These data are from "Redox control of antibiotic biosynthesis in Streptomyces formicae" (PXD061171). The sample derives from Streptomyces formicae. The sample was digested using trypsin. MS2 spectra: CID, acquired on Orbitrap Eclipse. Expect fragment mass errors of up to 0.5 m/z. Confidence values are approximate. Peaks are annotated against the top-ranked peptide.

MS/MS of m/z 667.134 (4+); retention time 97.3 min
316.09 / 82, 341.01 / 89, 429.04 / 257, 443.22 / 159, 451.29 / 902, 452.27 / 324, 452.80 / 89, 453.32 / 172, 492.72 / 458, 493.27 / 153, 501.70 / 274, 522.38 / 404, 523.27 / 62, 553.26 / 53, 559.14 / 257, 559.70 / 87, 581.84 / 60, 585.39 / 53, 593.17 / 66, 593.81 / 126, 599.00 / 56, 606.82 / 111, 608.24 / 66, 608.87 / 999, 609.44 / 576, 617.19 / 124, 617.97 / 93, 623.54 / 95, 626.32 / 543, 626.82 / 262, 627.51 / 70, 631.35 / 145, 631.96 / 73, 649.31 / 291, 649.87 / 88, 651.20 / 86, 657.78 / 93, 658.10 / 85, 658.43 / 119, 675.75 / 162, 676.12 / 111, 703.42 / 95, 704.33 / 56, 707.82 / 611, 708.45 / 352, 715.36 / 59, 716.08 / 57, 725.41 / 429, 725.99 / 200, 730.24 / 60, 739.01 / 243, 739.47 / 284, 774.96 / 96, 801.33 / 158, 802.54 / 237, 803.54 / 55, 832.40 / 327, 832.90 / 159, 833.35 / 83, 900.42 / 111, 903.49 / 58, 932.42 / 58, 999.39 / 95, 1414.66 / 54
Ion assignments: 451.29 is y1, 522.38 is y2, 651.20 is y3, 626.32 is y9²⁺, 675.75 is y10²⁺, 725.41 is y11²⁺, 774.96 is y12²⁺, 832.40 is y13²⁺, 932.42 is y15²⁺, 703.42 is b4, 802.54 is b5, 903.49 is b6, 608.87 is b9²⁺, 658.43 is b10²⁺, 1414.66 is b11, 707.82 is b11²⁺, 452.27 is y1 13C, 523.27 is y2 13C, 704.33 is b4 13C, 803.54 is b5 13C
Proposed peptide: [+304.2071]-GDLLVTVDVVVPTSLSDEAK[+304.2071]
Confidence: 99%
Calculated mass: 2664.5083 Da | Intensity explained: 46% | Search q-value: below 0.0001 | From protein: Chaperone protein DnaJ (dnaJ, A0A291QCA4) | Protein positions: 352-371